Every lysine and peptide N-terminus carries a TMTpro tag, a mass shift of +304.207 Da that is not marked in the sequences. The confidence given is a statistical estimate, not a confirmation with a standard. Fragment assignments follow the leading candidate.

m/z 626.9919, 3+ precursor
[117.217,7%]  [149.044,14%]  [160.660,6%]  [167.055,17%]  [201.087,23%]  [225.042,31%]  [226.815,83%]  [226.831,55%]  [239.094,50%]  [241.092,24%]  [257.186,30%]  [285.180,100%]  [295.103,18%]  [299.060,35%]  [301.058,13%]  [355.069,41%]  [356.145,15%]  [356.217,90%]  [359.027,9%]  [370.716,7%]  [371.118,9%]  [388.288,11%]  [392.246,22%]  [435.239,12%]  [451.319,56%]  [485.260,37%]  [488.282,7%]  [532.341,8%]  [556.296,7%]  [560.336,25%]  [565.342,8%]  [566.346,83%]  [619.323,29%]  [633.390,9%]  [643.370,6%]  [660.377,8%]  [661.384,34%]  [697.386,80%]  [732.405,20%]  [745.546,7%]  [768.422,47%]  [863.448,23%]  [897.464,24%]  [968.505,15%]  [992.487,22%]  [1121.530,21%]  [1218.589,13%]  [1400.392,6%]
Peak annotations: 392.246 -> b1 | 488.282 -> y4 | 532.341 -> a3 | 560.336 -> b3 | 619.323 -> y5 | 633.390 -> a4 | 643.370 -> b4-H2O | 661.384 -> b4 | 732.405 -> y6 | 863.448 -> y7 | 992.487 -> y8 | 1121.530 -> y9 | 1218.589 -> y10
Sequences that fit:
  SPATPEEMLMEIAR (secure, 99%)
Modifications: only the fixed ones; Formula: C74[13C]7H136N18[15N]2O26S2; Calculated mass: 1877.9552 Da; Error: -0.7 ppm; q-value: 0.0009; Source protein: Xanthine dehydrogenase, C-terminal subunit (xdhB, Q6MJY2); Location: 760-773; Measured neutral mass: 1877.954 Da; Order not shown by the fragments: P2-A3, E11-R14

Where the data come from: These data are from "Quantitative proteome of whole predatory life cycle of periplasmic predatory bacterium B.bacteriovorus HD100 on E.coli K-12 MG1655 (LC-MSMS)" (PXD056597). The sample analysed here came from Bdellovibrio bacteriovorus HD100. The proteins had been digested by trypsin. Mass spectrometer: Orbitrap Fusion Lumos.